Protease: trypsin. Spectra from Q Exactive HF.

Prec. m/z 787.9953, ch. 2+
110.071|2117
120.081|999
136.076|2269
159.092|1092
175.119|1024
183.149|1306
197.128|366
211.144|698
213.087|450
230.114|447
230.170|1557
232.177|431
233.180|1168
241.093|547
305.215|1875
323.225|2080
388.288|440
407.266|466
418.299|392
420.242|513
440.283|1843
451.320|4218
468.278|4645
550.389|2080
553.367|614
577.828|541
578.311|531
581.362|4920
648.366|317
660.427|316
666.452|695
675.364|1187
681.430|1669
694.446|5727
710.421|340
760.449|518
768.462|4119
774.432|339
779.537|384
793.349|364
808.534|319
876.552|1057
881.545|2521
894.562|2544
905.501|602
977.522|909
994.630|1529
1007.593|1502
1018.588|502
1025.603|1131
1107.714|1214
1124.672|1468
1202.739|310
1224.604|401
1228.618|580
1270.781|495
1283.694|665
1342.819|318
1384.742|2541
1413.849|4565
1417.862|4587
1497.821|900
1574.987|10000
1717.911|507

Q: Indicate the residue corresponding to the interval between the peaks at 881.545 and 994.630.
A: The difference is 113.085, which corresponds to leucine or isoleucine (L/I), residue mass 113.084.

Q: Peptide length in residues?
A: Number of residues: 8.

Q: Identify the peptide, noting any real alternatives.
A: (+304.21)-YLLLSMVK(+304.21)
How sure: 0.99

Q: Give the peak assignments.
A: immonium Y = 136.076, cleaved tag = 305.215, a1 = 440.283, y1 = 451.320, b1 = 468.278, y2 = 550.389, a2 = 553.367, b2 = 581.362, a3 = 666.452, y3 = 681.430, b3 = 694.446, y4 = 768.462, b5-H2O = 876.552, y5 = 881.545, b5 = 894.562, y6 = 994.630, b6-H2O = 1007.593, b6 = 1025.603, y7 = 1107.714, b7 = 1124.672, parent = 1574.987

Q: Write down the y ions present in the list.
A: y1, y2, y3, y4, y5, y6 and y7.